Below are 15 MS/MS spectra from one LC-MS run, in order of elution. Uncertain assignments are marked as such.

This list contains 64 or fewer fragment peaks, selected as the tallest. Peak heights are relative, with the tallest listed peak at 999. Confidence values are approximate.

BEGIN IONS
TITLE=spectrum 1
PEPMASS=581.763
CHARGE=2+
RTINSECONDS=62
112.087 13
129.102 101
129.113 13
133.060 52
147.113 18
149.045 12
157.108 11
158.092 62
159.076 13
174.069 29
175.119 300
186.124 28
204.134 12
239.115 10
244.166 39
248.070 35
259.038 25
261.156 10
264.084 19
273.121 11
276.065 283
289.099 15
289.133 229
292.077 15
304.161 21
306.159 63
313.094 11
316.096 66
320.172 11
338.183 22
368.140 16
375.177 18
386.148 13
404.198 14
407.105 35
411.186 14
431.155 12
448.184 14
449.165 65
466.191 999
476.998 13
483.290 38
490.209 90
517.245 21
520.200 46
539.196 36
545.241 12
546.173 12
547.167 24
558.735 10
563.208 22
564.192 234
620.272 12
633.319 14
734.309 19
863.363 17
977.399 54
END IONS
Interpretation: GKNENSEC[+57.0215]PK
Confidence: 90%
Intensity explained: 9%; Source protein: RNA-binding protein 28 (RBM28, Q9NW13); Taxon: Homo sapiens; Order not fixed by the main ion series: G1-K2, S6-E7
Fragment annotation: 129.102 y1-H2O | 147.113 y1 | 186.124 b2 | 244.166 y2 | 404.198 y3 | 620.272 y5 | 734.309 y6 | 863.363 y7 | 977.399 y8

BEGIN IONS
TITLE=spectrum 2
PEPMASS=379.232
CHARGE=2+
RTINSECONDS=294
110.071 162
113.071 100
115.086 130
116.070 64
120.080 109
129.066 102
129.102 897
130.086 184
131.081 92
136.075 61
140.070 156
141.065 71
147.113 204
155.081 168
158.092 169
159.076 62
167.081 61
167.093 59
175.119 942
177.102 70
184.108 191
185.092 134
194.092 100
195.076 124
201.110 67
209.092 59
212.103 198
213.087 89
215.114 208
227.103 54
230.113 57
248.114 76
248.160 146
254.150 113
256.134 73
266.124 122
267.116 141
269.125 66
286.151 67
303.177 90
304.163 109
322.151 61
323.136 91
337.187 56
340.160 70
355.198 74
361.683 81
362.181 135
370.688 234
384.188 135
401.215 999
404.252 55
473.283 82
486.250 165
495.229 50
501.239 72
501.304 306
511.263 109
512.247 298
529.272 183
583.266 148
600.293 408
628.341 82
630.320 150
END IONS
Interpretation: GAKPGVTK
Confidence: 90%
Intensity explained: 19%; Source protein: DNA-directed RNA polymerase II subunit RPB2 (POLR2B, P30876); Taxon: Homo sapiens; Order not fixed by the main ion series: G1-A2, G5-V6
Fragment annotation: 129.066 b2 | 129.102 y1-H2O | 130.086 y1-NH3 | 147.113 y1 | 248.160 y2 | 337.187 b4-NH3 | 404.252 y4 | 501.304 y5

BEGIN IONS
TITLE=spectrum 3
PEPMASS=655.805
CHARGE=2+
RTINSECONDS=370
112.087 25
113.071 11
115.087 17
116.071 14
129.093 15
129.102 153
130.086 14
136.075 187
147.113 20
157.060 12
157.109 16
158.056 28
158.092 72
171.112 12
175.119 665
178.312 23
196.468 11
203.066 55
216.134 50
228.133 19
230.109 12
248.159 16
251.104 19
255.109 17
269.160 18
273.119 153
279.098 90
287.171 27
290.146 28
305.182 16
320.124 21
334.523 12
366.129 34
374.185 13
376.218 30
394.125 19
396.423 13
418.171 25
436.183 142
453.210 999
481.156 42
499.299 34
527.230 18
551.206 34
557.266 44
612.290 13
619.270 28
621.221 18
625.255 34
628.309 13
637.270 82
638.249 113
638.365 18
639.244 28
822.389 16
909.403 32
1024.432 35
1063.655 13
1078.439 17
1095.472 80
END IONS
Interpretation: SKADSC[+57.0215]SQAAGTK
Confidence: 90%
Intensity explained: 14%; Source protein: Splicing factor, arginine/serine-rich 19 (SCAF1, Q9H7N4); Taxon: Homo sapiens; Order not fixed by the main ion series: S5-A9
Fragment annotation: 129.102 y1-H2O | 130.086 y1-NH3 | 147.113 y1 | 216.134 b2 | 248.159 y2 | 269.160 b3-H2O | 287.171 b3 | 305.182 y3 | 376.218 y4 | 612.290 y12(2+) | 909.403 y9 | 1024.432 y10 | 1078.439 y11-NH3 | 1095.472 y11

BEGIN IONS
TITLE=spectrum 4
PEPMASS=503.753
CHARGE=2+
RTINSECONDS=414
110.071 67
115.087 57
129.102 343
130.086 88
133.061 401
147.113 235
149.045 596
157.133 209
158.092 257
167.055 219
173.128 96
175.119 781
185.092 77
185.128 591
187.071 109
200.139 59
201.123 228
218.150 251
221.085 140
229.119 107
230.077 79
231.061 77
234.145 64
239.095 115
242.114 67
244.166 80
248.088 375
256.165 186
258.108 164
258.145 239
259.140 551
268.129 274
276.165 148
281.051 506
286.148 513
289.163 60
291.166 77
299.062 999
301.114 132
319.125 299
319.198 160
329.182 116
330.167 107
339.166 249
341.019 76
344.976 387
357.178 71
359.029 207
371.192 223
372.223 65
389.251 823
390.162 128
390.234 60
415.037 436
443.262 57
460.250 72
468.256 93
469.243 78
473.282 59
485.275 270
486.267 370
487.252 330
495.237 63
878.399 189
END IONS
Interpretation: KGAC[+57.0215]AVEGSK
Confidence: 90%
Intensity explained: 7%; Source protein: Helicase-like transcription factor (HLTF, Q14527); Taxon: Homo sapiens; Order not fixed by the main ion series: G2-E7
Fragment annotation: 129.102 y1-H2O | 130.086 y1-NH3 | 147.113 y1 | 234.145 y2 | 291.166 y3 | 495.237 parent-NH3(2+) | 878.399 y9

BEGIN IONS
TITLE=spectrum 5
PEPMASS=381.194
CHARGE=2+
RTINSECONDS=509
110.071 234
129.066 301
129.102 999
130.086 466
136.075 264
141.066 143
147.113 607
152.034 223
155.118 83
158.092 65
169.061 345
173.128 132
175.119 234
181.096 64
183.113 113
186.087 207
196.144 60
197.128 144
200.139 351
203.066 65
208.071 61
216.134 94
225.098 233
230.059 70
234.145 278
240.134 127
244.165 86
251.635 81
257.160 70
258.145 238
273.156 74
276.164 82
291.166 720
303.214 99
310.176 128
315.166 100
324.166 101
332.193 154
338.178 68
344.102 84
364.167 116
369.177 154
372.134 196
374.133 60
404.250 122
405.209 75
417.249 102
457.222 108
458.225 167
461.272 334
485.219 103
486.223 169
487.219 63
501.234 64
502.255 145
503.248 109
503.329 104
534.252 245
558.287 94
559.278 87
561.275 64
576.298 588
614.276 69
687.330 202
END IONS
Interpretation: NLSDGQK
Confidence: 80%
Other candidates: NIQDGSK [10%]
The evidence is split between these peptides.
Fragment annotation, assuming the first: 129.102 y1-H2O | 130.086 y1-NH3 | 147.113 y1 | 200.139 a2 | 257.160 y2-H2O | 258.145 y2-NH3 | 315.166 b3 | 332.193 y3 | 487.219 b5 | 534.252 y5
Another precursor seems to contribute: GQDGIGSK, charge 2, m/z 381.19; its peaks: 186.087 b2 | 234.145 y2 | 291.166 y3 | 404.250 y4 | 461.272 y5 | 576.298 y6

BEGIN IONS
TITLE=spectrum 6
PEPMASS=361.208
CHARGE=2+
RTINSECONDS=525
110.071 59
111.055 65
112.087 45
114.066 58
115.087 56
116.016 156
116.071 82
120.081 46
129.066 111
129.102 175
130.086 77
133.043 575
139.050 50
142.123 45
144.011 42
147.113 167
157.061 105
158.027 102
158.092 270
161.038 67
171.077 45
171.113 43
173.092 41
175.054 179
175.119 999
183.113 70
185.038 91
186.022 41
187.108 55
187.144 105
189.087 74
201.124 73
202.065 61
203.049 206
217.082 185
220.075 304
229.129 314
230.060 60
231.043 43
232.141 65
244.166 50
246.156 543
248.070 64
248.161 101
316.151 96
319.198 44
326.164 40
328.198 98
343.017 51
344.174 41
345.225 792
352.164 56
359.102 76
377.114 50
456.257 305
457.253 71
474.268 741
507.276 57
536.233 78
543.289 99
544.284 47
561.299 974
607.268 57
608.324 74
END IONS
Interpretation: LTSTATK
Confidence: 90%
Intensity explained: 8%; Order not fixed by the main ion series: S3-T4
Fragment annotation: 129.102 y1-H2O | 130.086 y1-NH3 | 147.113 y1 | 187.144 a2 | 248.161 y2 | 319.198 y3 | 507.276 y5 | 608.324 y6

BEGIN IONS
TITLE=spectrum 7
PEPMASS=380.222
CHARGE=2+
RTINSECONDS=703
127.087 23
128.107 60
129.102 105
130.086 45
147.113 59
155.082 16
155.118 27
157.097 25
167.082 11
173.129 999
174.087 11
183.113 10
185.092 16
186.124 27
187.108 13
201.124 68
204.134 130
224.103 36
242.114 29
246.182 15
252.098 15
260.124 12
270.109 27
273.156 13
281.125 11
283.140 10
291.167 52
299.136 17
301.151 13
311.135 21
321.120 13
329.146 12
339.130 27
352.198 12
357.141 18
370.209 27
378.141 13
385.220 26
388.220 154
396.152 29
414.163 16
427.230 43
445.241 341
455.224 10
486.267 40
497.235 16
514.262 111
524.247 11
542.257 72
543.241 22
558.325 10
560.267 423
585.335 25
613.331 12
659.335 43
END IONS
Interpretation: KNPSSVK
Confidence: 50%
Other candidates: AAAGVVSGK [20%]
The evidence is split between these peptides.
Fragment annotation, assuming the first: 129.102 y1-H2O | 130.086 y1-NH3 | 147.113 y1 | 246.182 y2 | 427.230 b4 | 486.267 a5 | 497.235 b5-NH3 | 514.262 b5 | 585.335 a6 | 613.331 b6
Another precursor seems to contribute: TVDGPSGK, charge 2, m/z 380.70; its peaks: 201.124 b2 | 204.134 y2 | 291.167 y3 | 388.220 y4 | 445.241 y5 | 560.267 y6 | 659.335 y7

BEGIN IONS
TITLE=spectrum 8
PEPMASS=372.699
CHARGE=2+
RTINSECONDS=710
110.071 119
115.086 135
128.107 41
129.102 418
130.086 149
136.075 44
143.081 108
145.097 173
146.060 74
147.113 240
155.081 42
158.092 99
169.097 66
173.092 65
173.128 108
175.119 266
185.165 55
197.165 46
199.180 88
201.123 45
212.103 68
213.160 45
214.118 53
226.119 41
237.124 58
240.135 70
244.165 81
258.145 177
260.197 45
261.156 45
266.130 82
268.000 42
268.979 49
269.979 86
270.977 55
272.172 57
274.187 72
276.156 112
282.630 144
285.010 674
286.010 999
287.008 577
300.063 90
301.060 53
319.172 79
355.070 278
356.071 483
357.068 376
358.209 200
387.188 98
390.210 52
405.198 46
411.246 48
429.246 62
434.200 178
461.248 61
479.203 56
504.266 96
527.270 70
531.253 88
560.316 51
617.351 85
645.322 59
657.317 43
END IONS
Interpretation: VTDAPNK
Confidence: 90%
Intensity explained: 16%; Source protein: C-Jun-amino-terminal kinase-interacting protein 4 (SPAG9, O60271); Taxon: Homo sapiens; Order not fixed by the main ion series: none
Fragment annotation: 129.102 y1-H2O | 130.086 y1-NH3 | 147.113 y1 | 173.128 a2 | 201.123 b2 | 261.156 y2 | 358.209 y3 | 387.188 b4 | 429.246 y4 | 645.322 y6

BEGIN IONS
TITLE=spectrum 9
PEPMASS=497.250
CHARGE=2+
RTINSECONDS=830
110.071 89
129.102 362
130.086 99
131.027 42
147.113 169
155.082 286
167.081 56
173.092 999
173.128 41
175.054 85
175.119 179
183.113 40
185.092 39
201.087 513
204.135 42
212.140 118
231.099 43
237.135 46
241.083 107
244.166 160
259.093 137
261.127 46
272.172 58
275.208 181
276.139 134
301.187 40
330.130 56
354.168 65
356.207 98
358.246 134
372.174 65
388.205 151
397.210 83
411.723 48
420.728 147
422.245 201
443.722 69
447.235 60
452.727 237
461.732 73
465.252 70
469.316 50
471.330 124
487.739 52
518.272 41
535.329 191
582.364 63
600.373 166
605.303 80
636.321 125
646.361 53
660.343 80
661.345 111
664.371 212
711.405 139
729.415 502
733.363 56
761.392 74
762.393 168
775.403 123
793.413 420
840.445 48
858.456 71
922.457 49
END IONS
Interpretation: AEEEIM[+15.9949]KK
Confidence: 99%
Intensity explained: 66%; Source protein: Insulin-like growth factor 2 mRNA-binding protein 3 (IGF2BP3, O00425); Taxon: Homo sapiens; Order not fixed by the main ion series: none
Fragment annotation: 129.102 y1-H2O | 130.086 y1-NH3 | 147.113 y1 | 173.092 a2 | 201.087 b2 | 231.099 int. EE-CO | 241.083 int. EE-H2O | 259.093 int. EE | 261.127 int. IM[+15.9949] | 275.208 y2 | 276.139 int. M[+15.9949]K | 330.130 b3 | 358.246 y3-CH4SO | 388.205 y6-H2O(2+) | 397.210 y6(2+) | 422.245 y3 | 452.727 y7-H2O(2+) | 461.732 y7(2+) | 465.252 parent-CH4SO(2+) | 471.330 y4-CH4SO | 535.329 y4 | 600.373 y5-CH4SO | 646.361 y5-H2O | 664.371 y5 | 729.415 y6-CH4SO | 775.403 y6-H2O | 793.413 y6 | 858.456 y7-CH4SO | 922.457 y7

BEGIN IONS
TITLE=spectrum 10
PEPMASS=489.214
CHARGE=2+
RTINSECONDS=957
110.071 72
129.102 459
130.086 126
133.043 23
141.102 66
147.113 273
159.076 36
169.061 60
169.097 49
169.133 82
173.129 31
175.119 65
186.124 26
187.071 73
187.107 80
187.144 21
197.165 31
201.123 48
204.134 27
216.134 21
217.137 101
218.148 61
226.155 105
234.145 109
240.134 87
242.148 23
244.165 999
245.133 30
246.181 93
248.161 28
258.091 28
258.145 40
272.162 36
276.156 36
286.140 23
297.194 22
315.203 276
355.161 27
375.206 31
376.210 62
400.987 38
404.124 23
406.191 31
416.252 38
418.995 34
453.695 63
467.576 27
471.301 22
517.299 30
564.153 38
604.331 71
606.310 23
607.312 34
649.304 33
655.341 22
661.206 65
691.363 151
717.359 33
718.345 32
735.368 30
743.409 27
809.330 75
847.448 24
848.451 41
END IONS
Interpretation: APC[+57.0215]C[+57.0215]GADVK
Confidence: 99%
Intensity explained: 26%; Source protein: TNF receptor-associated factor 2 (TRAF2, Q12933); Taxon: Homo sapiens; Order not fixed by the main ion series: G5-D7
Fragment annotation: 129.102 y1-H2O | 130.086 y1-NH3 | 133.043 immonium C(cam) | 141.102 a2 | 147.113 y1 | 169.097 b2 | 245.133 y5(2+) | 246.181 y2 | 453.695 y8(2+) | 649.304 y6 | 809.330 y7
Another precursor seems to contribute: EGVSSTTPAK, charge 2, m/z 488.75; its peaks: 187.071 b2 | 218.148 y2 | 286.140 b3 | 315.203 y3 | 416.252 y4 | 517.299 y5 | 604.331 y6 | 691.363 y7 | 847.448 y9

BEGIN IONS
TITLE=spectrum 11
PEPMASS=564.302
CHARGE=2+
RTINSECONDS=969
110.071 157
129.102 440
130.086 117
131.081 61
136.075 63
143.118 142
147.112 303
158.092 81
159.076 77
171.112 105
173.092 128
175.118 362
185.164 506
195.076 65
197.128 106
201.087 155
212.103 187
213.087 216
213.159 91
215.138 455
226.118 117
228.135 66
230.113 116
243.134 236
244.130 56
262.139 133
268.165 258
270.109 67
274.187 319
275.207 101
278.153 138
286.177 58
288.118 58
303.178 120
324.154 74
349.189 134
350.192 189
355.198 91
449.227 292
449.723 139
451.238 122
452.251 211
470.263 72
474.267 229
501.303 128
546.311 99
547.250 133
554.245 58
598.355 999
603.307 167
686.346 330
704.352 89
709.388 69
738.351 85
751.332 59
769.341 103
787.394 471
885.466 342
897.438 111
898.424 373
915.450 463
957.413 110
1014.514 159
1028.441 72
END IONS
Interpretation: LESAEPPEKK
Confidence: 99%
Intensity explained: 33%; Source protein: AT-rich interactive domain-containing protein 3A (ARID3A, Q99856); Taxon: Homo sapiens; Order not fixed by the main ion series: S3-E5, P7-E8
Fragment annotation: 129.102 y1-H2O | 130.086 y1-NH3 | 147.112 y1 | 215.138 a2 | 243.134 b2 | 270.109 int. ESA-H2O | 275.207 y2 | 288.118 int. ESA | 324.154 int. EPP | 355.198 y6-H2O(2+) | 452.251 int. PPEK | 501.303 y4 | 598.355 y5 | 709.388 y6-H2O | 885.466 y8 | 1014.514 y9

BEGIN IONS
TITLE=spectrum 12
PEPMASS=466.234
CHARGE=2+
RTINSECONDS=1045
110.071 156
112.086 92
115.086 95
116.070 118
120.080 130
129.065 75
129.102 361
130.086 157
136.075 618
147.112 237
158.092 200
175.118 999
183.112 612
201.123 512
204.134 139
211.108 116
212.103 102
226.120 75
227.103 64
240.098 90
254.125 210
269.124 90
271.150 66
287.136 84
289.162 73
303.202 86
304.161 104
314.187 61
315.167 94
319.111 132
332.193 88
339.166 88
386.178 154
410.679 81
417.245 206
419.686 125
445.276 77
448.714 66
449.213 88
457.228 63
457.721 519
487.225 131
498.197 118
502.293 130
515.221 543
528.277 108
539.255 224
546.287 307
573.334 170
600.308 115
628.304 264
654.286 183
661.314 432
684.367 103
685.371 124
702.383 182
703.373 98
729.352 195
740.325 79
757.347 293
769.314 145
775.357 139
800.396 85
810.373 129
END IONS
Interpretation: ATNNNLER
Confidence: 45%
Fragment annotation: 112.086 immonium R-NH3 | 158.092 y1-NH3 | 175.118 y1 | 269.124 b3-H2O | 287.136 b3 | 304.161 y2 | 417.245 y3 | 457.228 parent-H2O(2+) | 457.721 parent-NH3(2+) | 487.225 a5 | 498.197 b5-NH3 | 515.221 b5 | 600.308 a6 | 628.304 b6 | 729.352 a7 | 740.325 b7-NH3 | 757.347 b7

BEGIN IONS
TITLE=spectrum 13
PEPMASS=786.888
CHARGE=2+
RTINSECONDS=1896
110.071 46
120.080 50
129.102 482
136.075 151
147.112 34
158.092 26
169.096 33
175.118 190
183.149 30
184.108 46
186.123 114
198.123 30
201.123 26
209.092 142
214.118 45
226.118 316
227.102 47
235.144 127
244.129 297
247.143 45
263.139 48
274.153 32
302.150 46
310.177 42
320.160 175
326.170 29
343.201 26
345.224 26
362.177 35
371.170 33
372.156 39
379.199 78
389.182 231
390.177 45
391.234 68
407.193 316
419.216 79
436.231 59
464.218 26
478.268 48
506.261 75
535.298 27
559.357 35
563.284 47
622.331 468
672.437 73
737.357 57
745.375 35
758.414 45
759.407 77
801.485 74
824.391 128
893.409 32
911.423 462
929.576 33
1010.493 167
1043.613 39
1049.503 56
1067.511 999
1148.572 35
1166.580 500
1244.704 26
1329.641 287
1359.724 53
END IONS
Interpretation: DKYVGVSSDSVGGFR
Confidence: 99%
Intensity explained: 74%; Source protein: Clathrin interactor 1 (CLINT1, Q14677); Taxon: Homo sapiens; Order not fixed by the main ion series: D1-K2, G12-F14
Fragment annotation: 120.080 immonium F | 136.075 immonium Y | 158.092 y1-NH3 | 175.118 y1 | 214.118 int. VGG | 226.118 b2-H2O | 227.102 b2-NH3 | 235.144 int. YV-CO | 244.129 b2 | 263.139 int. YV | 320.160 int. YVG | 343.201 int. VGVS | 379.199 a3 | 389.182 b3-H2O | 391.234 int. KYV | 407.193 b3 | 436.231 y4 | 478.268 a4 | 506.261 b4 | 535.298 y5 | 563.284 b5 | 622.331 y6 | 737.357 y7 | 824.391 y8 | 893.409 y9-H2O | 911.423 y9 | 1010.493 y10 | 1049.503 y11-H2O | 1067.511 y11 | 1148.572 y12-H2O | 1166.580 y12 | 1329.641 y13

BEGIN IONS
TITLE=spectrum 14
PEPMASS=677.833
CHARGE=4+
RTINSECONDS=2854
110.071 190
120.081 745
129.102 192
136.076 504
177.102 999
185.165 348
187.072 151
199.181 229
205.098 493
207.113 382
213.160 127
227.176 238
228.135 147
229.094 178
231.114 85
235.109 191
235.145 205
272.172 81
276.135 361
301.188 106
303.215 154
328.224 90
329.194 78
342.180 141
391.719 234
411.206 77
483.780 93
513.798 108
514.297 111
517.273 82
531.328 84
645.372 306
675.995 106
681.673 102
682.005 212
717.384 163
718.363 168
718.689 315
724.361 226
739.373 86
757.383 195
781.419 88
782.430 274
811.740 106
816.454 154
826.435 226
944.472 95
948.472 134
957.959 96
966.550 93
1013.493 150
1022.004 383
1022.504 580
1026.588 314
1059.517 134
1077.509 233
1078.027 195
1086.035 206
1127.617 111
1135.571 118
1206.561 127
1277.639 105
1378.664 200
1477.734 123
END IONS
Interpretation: GFAYVQFEDVRDAEDALHNLDRK
Confidence: 99%
Intensity explained: 66%; Source protein: Serine/arginine-rich splicing factor 10 (SRSF10, O75494); Taxon: Homo sapiens; Order not fixed by the main ion series: G1-F2, E8-D9, V10-D15, A16-L17, L20-D21, R22-K23
Fragment annotation: 110.071 immonium H | 120.081 immonium F | 129.102 y1-H2O | 136.076 immonium Y | 177.102 a2 | 187.072 int. DA | 205.098 b2 | 207.113 int. AY-CO | 228.135 int. VQ | 235.109 int. AY | 276.135 b3 | 303.215 y2 | 391.719 y6(2+) | 483.780 y8(2+) | 514.297 y4-NH3 | 531.328 y4 | 645.372 y5 | 681.673 y17(3+) | 682.005 y17(3+) 13C | 724.361 y18(3+) | 757.383 y19(3+) | 782.430 y6 | 811.740 y20(3+) | 826.435 y14(2+) | 948.472 y16(2+) | 966.550 y8 | 1013.493 y17-NH3(2+) | 1022.004 y17(2+) | 1022.504 y17(2+) 13C | 1077.509 y18-NH3(2+) | 1086.035 y18(2+) | 1135.571 y19(2+) | 1378.664 y12-H2O
Another precursor seems to contribute: ILTPLVSLDTPGK, charge 2, m/z 677.40; its peaks: 227.176 b2 | 301.188 y3 | 328.224 b3 | 717.384 y7 | 816.454 y8 | 1026.588 y10

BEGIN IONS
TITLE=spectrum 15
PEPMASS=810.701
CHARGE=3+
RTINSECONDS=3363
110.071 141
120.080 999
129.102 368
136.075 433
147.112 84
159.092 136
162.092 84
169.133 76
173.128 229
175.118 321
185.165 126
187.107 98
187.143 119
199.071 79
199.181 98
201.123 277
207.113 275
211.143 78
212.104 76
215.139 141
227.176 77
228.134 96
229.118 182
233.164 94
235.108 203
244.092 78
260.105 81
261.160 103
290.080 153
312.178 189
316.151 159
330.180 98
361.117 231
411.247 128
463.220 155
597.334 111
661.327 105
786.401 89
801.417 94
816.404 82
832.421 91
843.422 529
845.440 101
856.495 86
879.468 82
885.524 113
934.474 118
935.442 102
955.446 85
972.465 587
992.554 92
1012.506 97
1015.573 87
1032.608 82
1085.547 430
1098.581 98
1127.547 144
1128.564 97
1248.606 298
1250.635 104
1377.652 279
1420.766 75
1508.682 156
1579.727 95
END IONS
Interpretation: FSLDVC[+57.0215]EAMEYLEGNNFVHR
Confidence: 99%
Intensity explained: 63%; Source protein: Tyrosine-protein kinase CSK (CSK, P41240); Taxon: Homo sapiens; Order not fixed by the main ion series: F1-S2, L3-D4, V5-E7, N15-F17
Fragment annotation: 110.071 immonium H | 120.080 immonium F | 136.075 immonium Y | 173.128 int. SL-CO | 175.118 y1 | 201.123 int. SL | 207.113 a2 | 229.118 int. LD | 235.108 b2 | 260.105 int. VC[+57.0215] | 290.080 int. C[+57.0215]E | 312.178 y2 | 316.151 int. SLD | 330.180 b3-H2O | 361.117 int. C[+57.0215]EA | 411.247 y3 | 463.220 b4 | 786.401 y6 | 843.422 y7 | 955.446 y8-NH3 | 972.465 y8 | 1085.547 y9 | 1248.606 y10 | 1377.652 y11 | 1508.682 y12 | 1579.727 y13

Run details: organism=Homo sapiens. Sample details: strain: HEK293T; material: cells; genotype: overexpression of Flag-tagged Amuc_2172; treatment: bait: Flag-Amuc_2172; extract: anti-Flag immunoprecipitation. Digested with trypsin. Fragmentation was carried out by HCD, with Orbitrap Fusion Lumos as the instrument.